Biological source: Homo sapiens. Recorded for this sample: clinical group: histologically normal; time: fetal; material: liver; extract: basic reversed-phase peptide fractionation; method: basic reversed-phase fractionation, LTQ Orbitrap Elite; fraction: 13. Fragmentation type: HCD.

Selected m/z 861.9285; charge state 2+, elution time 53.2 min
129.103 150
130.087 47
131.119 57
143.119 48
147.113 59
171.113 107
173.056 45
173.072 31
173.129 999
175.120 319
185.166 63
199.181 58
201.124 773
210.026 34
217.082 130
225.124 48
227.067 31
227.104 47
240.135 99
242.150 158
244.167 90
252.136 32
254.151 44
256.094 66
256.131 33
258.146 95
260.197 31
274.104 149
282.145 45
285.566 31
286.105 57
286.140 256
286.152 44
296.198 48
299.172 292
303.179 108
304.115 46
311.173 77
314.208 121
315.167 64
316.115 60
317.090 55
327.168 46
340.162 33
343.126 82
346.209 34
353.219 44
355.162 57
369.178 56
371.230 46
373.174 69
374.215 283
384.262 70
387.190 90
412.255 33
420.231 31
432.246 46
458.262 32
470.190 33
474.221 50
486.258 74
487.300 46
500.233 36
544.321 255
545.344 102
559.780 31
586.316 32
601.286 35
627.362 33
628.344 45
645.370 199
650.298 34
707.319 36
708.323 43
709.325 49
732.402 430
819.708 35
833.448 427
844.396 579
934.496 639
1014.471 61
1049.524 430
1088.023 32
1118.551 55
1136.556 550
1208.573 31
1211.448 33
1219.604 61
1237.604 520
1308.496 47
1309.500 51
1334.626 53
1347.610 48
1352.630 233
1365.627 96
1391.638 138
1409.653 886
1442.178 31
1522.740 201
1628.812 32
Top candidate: SLLGDTSDTTSTGLAQR
Estimated probability: 0.99
Not ruled out: -
Formula: C69H119N21O30
Precursor error: -0.4 ppm
Cleavages seen: 15 of 16
Protein's organism: Homo sapiens
Peak annotations: 175.12 -> y1 | 303.18 -> y2 | 374.22 -> y3 | 487.30 -> y4 | 544.32 -> y5 | 645.37 -> y6 | 732.40 -> y7 | 833.45 -> y8 | 934.50 -> y9 | 1049.52 -> y10 | 1136.56 -> y11 | 1237.60 -> y12 | 1352.63 -> y13 | 1409.65 -> y14 | 1522.74 -> y15 | 201.12 -> b2 | 314.21 -> b3 | 371.23 -> b4 | 486.26 -> b5 | 286.15 -> y2-NH3 | 627.36 -> y6-H2O | 628.34 -> y6-NH3 | 1118.55 -> y11-H2O | 559.78 -> y11-H2O++ | 1219.60 -> y12-H2O | 1334.63 -> y13-H2O | 1391.64 -> y14-H2O | 296.20 -> b3-H2O | 353.22 -> b4-H2O | 173.13 -> a2 | 458.26 -> a5 | 143.12 -> internal LG-CO | 171.11 -> internal LG | 173.06 -> internal GD | 217.08 -> internal DT | 242.15 -> internal GLA | 256.09 -> internal GDT-H2O | 274.10 -> internal GDT | 286.11 -> internal DTS-H2O | 286.14 -> internal LGD | 304.12 -> internal DTS | 387.19 -> internal LGDT